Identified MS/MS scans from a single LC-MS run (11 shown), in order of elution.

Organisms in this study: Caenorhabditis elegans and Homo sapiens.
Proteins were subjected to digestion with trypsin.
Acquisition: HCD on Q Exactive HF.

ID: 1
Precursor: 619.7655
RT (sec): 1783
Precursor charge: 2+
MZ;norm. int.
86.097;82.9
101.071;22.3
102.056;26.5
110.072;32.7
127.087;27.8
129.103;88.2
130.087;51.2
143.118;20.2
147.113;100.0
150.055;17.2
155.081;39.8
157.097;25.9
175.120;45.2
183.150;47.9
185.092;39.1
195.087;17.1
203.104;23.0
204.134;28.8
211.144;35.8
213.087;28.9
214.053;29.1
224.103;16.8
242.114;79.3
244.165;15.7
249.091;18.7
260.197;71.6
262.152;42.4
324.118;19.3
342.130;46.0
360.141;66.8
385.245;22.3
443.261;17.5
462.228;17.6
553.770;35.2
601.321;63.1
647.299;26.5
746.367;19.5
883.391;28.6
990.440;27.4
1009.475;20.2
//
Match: TM(+15.99)DEVGEQADK, probability 90%
Theoretical neutral mass: 1237.5132 Da
Mass error: +2.6 ppm
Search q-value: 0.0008
Protein match: Metaxin-2 homolog (mtx-2, P34599)
Taxon: Caenorhabditis elegans
Residues whose order the peaks leave open: T1-M2, D3-E4, G6-D10
Identified fragments:
147.113 y1
647.299 y6
746.367 y7
990.440 y9
249.091 b2
129.103 y1-H2O
130.087 y1-NH3
185.092 b2-CH4SO
101.071 imm. Q
102.056 imm. E

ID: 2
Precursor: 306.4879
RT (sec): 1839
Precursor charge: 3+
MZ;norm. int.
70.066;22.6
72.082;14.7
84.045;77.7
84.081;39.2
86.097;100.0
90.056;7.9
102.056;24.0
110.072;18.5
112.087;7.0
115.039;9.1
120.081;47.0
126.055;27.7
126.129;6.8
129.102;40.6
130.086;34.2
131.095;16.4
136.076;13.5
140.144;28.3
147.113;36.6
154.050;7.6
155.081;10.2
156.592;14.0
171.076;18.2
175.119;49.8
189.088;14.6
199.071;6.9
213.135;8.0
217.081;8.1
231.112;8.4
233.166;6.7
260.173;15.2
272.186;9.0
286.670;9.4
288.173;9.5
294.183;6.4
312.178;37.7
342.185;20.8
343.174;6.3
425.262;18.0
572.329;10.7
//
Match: ESEFLHR, probability 98%
Theoretical neutral mass: 916.4403 Da
Mass error: +1.7 ppm
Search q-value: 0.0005
Protein match: Uncharacterized protein B0035.15 (B0035.15, Q17439)
Taxon: Caenorhabditis elegans
Residues whose order the peaks leave open: E1-S2
Identified fragments:
175.119 y1
312.178 y2
156.592 y2^2+
425.262 y3
213.135 y3^2+
572.329 y4
286.670 y4^2+
217.081 b2
342.185 y5-H2O^2+
199.071 b2-H2O
102.056 a1
189.088 a2
84.045 imm. E-H2O
86.097 imm. L/I
110.072 imm. H
112.087 imm. R-NH3
120.081 imm. F

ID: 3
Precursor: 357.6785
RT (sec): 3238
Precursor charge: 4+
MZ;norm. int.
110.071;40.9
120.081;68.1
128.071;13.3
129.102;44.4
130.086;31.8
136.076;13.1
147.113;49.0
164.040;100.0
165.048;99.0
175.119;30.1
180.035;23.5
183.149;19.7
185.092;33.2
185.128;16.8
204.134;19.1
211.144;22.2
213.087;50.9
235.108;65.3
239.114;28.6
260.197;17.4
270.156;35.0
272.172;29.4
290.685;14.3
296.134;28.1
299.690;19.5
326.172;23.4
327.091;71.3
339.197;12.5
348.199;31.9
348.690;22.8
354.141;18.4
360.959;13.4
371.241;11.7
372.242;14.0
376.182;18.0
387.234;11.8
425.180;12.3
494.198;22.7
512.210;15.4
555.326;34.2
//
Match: THDASVDFSAHLK, probability 99%
Theoretical neutral mass: 1426.6841 Da
Mass error: +0.6 ppm
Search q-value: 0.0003
Protein match: Nucleoside hydrolase (Y43F8C.13, Q9XWN7)
Taxon: Caenorhabditis elegans
Residues whose order the peaks leave open: T1-H2, V6-F8, S9-H11
Identified fragments:
147.113 y1
260.197 y2
555.326 y5
239.114 b2
354.141 b3
425.180 b4
512.210 b5
129.102 y1-H2O
130.086 y1-NH3
494.198 b5-H2O
296.134 internal-SAH
110.071 imm. H
120.081 imm. F

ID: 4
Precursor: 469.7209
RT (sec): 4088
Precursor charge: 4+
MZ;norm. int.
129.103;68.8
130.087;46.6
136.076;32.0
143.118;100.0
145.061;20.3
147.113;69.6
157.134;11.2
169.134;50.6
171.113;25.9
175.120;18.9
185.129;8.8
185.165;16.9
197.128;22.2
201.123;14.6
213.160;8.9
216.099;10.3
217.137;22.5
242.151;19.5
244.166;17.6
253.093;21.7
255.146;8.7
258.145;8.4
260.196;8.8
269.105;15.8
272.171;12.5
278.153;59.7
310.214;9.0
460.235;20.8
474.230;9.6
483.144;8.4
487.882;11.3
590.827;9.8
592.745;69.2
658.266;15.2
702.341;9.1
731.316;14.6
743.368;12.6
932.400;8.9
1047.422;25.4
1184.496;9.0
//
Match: AVLMHDDDLDRTTDMK, probability 90%
Theoretical neutral mass: 1874.8502 Da
Mass error: +2.3 ppm
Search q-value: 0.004
Residues whose order the peaks leave open: A1-V2, L3-M4, H5-D14
Identified fragments:
147.113 y1
278.153 y2
731.316 y12^2+
487.882 y12^3+
171.113 b2
129.103 y1-H2O
130.087 y1-NH3
143.118 a2
474.230 internal-DRTT
483.144 internal-HDDD

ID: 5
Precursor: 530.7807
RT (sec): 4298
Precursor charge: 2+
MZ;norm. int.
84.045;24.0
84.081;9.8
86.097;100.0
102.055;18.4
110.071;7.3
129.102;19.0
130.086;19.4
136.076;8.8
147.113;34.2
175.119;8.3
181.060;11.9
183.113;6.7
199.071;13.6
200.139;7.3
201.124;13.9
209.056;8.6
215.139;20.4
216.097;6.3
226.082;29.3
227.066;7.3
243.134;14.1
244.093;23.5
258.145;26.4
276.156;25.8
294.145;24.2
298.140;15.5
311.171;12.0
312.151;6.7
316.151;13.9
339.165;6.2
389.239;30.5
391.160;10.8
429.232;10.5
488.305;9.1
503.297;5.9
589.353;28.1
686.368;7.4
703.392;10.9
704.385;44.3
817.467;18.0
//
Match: ENIDTVLEK, probability 99%
Theoretical neutral mass: 1059.5448 Da
Mass error: +1.9 ppm
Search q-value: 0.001
Protein match: Ribosomal L1 domain-containing protein (CELE_F53F4.11, Q20720)
Taxon: Caenorhabditis elegans
Residues whose order the peaks leave open: E1-N2
Identified fragments:
147.113 y1
276.156 y2
389.239 y3
488.305 y4
589.353 y5
704.385 y6
817.467 y7
244.093 b2
129.102 y1-H2O
130.086 y1-NH3
258.145 y2-H2O
686.368 y6-H2O
226.082 b2-H2O
227.066 b2-NH3
339.165 b3-H2O
102.055 a1
216.097 a2
183.113 internal-TV-H2O
201.124 internal-TV
215.139 internal-LE-CO
243.134 internal-LE
298.140 internal-DTV-H2O
316.151 internal-DTV
429.232 internal-IDTV
84.045 imm. E-H2O
84.081 imm. K-NH3
86.097 imm. L/I

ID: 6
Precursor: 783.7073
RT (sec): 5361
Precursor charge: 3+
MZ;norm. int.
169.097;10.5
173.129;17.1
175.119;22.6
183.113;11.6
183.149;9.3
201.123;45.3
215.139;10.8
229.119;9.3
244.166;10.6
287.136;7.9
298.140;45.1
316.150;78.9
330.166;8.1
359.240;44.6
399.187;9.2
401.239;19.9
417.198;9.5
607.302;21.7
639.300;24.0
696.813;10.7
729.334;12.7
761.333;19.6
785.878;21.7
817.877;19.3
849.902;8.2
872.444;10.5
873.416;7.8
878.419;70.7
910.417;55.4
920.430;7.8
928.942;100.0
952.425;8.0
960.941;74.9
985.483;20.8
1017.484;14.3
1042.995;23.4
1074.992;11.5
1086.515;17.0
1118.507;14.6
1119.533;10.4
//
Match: LSDITGQLEDM(+15.99)QERNEDLAR, probability 99%
Theoretical neutral mass: 2348.0914 Da
Mass error: +3.7 ppm
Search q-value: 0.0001
Protein match: Myosin-3 (myo-3, P12844)
Taxon: Caenorhabditis elegans
Residues whose order the peaks leave open: G6-Q7, M11-D17, L18-A19
Identified fragments:
175.119 y1
359.240 y3
639.300 y10^2+
696.813 y11^2+
761.333 y12^2+
817.877 y13^2+
910.417 y15^2+
960.941 y16^2+
1017.484 y17^2+
1074.992 y18^2+
1118.507 y19^2+
201.123 b2
316.150 b3
607.302 y10-CH4SO^2+
729.334 y12-CH4SO^2+
785.878 y13-CH4SO^2+
878.419 y15-CH4SO^2+
928.942 y16-CH4SO^2+
952.425 y16-NH3^2+
985.483 y17-CH4SO^2+
1042.995 y18-CH4SO^2+
1086.515 y19-CH4SO^2+
183.113 b2-H2O
298.140 b3-H2O
173.129 a2
215.139 internal-IT
229.119 internal-DI
287.136 internal-TGQ
330.166 internal-DIT
417.198 internal-SDIT

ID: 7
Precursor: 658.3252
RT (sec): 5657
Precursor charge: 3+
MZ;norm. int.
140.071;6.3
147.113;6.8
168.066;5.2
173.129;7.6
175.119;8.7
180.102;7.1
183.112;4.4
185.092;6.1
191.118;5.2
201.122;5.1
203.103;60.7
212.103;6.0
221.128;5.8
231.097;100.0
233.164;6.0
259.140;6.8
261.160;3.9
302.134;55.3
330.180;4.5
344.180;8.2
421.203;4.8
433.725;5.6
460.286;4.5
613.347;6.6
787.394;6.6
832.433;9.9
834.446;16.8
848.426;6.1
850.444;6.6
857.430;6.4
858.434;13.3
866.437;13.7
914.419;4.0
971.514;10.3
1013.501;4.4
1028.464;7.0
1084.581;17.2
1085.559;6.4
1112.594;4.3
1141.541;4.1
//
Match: VTFLENQLNSDAHEEVK, probability 90%
Theoretical neutral mass: 1971.9538 Da
Mass error: -0.0 ppm
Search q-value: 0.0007
Protein match: AMPK1_CBM domain-containing protein (CELE_F46H5.7, H2L049)
Taxon: Caenorhabditis elegans
Residues whose order the peaks leave open: V1-T2, F3-Q7, S10-V16
Identified fragments:
147.113 y1
914.419 y8
1028.464 y9
1141.541 y10
201.122 b2
832.433 b7
183.112 b2-H2O
330.180 b3-H2O
173.129 a2

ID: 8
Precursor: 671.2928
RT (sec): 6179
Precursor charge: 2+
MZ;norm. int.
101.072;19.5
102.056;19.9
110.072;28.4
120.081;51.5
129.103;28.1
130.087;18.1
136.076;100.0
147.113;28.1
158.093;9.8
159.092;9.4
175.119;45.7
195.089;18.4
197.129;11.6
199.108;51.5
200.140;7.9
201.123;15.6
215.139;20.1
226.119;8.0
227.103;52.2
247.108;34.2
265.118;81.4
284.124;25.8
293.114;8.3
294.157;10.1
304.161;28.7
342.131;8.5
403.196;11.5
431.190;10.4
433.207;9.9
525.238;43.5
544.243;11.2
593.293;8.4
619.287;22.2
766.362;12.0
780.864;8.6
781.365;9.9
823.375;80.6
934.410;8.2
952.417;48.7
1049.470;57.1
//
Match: EYPEGFWEER, probability 99%
Theoretical neutral mass: 1340.5673 Da
Mass error: +2.8 ppm
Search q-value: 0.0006
Protein match: Glucosidase II subunit alpha (aagr-3, Q20239)
Taxon: Caenorhabditis elegans
Residues whose order the peaks leave open: E1-Y2, G5-F6
Identified fragments:
175.119 y1
304.161 y2
433.207 y3
619.287 y4
823.375 y6
952.417 y7
1049.470 y8
525.238 y8^2+
293.114 b2
158.093 y1-NH3
934.410 y7-H2O
102.056 a1
265.118 a2
199.108 internal-PE-CO
227.103 internal-PE
284.124 internal-PEG
431.190 internal-PEGF
120.081 imm. F
136.076 imm. Y
159.092 imm. W

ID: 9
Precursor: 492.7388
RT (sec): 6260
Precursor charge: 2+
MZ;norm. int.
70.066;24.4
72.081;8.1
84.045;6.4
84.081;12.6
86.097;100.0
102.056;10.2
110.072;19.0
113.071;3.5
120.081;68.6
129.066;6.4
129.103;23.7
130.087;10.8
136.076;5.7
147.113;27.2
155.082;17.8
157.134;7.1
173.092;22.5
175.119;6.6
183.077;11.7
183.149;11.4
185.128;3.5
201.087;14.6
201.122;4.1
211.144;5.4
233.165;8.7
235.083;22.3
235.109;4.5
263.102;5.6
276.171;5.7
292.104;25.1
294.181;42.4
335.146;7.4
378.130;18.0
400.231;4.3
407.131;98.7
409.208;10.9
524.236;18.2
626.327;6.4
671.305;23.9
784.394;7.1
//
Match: EALFDDFK, probability 99%
Theoretical neutral mass: 983.4600 Da
Mass error: +3.1 ppm
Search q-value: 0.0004
Protein match: Monoglyceride lipase faah-4 (faah-4, Q9U217)
Taxon: Caenorhabditis elegans
Residues whose order the peaks leave open: E1-A2
Identified fragments:
147.113 y1
294.181 y2
409.208 y3
524.236 y4
671.305 y5
784.394 y6
201.087 b2
129.103 y1-H2O
130.087 y1-NH3
276.171 y2-H2O
183.077 b2-H2O
102.056 a1
173.092 a2
157.134 internal-AL-CO
185.128 internal-AL
235.109 internal-FD-CO
263.102 internal-FD
378.130 internal-FDD
84.045 imm. E-H2O
84.081 imm. K-NH3
86.097 imm. L/I
120.081 imm. F

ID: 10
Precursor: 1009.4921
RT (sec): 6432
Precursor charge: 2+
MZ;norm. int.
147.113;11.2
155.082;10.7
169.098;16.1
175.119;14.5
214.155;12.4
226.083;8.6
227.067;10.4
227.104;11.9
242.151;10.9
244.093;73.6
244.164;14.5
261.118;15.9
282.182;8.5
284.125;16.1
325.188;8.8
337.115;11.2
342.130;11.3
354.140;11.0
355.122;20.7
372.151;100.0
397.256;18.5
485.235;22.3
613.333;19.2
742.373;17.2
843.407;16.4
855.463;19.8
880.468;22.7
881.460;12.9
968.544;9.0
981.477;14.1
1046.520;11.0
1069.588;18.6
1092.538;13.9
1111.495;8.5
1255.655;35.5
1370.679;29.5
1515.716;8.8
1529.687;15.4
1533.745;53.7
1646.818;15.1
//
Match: DQQIYDGETIIESEHLK, probability 99%
Theoretical neutral mass: 2016.9640 Da
Mass error: +2.8 ppm
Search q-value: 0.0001
Protein match: Protein kinase domain-containing protein (kin-36, A0A1I6CMA1)
Taxon: Caenorhabditis elegans
Residues whose order the peaks leave open: D1-Q2, G7-E8, S13-E14, H15-L16
Identified fragments:
147.113 y1
397.256 y3
613.333 y5
742.373 y6
855.463 y7
968.544 y8
1069.588 y9
1255.655 y11
1370.679 y12
1533.745 y13
1646.818 y14
244.093 b2
372.151 b3
485.235 b4
226.083 b2-H2O
227.067 b2-NH3
354.140 b3-H2O
355.122 b3-NH3
214.155 internal-QI-CO
242.151 internal-QI

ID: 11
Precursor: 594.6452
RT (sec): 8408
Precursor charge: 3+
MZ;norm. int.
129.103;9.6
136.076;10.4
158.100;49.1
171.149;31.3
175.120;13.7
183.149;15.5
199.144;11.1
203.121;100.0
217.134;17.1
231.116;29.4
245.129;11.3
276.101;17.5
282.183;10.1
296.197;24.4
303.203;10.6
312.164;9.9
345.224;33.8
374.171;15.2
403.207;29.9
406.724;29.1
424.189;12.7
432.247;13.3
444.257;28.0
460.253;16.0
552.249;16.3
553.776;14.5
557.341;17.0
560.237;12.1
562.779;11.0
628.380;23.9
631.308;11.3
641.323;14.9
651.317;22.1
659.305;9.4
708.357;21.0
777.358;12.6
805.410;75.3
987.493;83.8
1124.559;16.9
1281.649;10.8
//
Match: YLM(+15.99)QVVNIPFEEGVK, probability 99%
Theoretical neutral mass: 1780.9070 Da
Mass error: +3.8 ppm
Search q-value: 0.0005
Protein match: ATP synthase F(0) complex subunit e, mitochondrial (CELE_R04F11.2, Q21732)
Taxon: Caenorhabditis elegans
Residues whose order the peaks leave open: Y1-M3, V6-I8, F10-E11, G13-K15
Identified fragments:
303.203 y3
432.247 y4
708.357 y6
805.410 y7
403.207 y7^2+
424.189 b3
552.249 b4
651.317 b5
129.103 y1-H2O
374.171 internal-PFE
560.237 internal-PFEEG
659.305 internal-PFEEGV
136.076 imm. Y